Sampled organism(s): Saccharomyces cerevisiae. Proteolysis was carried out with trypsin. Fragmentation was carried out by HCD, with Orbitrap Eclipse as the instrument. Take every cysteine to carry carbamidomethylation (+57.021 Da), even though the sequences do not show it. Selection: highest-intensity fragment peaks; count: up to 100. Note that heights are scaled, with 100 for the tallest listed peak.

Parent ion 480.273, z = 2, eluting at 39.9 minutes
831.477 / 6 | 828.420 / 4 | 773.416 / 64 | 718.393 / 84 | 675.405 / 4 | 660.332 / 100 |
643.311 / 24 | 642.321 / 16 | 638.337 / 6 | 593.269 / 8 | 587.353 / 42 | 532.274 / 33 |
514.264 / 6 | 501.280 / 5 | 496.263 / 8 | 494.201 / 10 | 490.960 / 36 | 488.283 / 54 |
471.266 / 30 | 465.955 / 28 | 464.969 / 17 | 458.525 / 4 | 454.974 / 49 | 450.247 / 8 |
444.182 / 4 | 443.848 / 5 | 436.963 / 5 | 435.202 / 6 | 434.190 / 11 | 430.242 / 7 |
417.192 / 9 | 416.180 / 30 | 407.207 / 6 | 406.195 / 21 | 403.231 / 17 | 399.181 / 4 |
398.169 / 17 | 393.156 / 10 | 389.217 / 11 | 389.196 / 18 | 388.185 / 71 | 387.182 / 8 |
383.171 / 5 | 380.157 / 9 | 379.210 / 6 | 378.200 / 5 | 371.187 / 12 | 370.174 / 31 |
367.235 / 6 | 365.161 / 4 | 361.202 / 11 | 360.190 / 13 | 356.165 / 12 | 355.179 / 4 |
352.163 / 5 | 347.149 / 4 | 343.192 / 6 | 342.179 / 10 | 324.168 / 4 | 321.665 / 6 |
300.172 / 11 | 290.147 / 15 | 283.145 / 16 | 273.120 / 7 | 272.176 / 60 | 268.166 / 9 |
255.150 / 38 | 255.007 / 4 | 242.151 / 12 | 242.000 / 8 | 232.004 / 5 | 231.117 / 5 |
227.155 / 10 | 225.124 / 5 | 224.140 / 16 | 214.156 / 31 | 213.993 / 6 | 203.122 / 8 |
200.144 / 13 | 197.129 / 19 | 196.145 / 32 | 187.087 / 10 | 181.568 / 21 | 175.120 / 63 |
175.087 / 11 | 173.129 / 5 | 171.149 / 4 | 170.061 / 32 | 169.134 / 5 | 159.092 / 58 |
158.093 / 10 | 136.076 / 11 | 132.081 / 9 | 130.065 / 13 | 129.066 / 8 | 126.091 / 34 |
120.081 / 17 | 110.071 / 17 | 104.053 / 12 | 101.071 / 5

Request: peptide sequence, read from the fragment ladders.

Neutral mass 958.531 Da (precursor m/z 480.273, 2+).

y series read C-terminus first; origin at water plus a proton (19.018):
y1 175.120: +156.102 = R
y2 290.147: +115.027 = D
y3 389.217: +99.070 = V
y4 488.283: +99.066 = V
y5 587.353: +99.070 = V
y6 718.393: +131.040 = M
y7 831.477: +113.084 = L/I
Between the last y ion and the whole peptide (MH+): 128.06 = Q

Assigned peptide QIMVVVDR, theoretical mass 958.527 Da. The masses do not tell L from I, so that choice is not read from the ladders.

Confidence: secure, 99%
Annotated peaks: a1 101.07 | M immonium 104.05 | y1-NH3 158.09 | y1 175.12 | a2 214.16 | b2-H2O 224.14 | b2-NH3 225.12 | b2 242.15 | y2-NH3 273.12 | y2 290.15 | b3-H2O 355.18 | b3-NH3 356.17 | y3 389.22 | precursor-H2O++ 471.27 | y4 488.28 | y5 587.35 | y6 718.39 | y7 831.48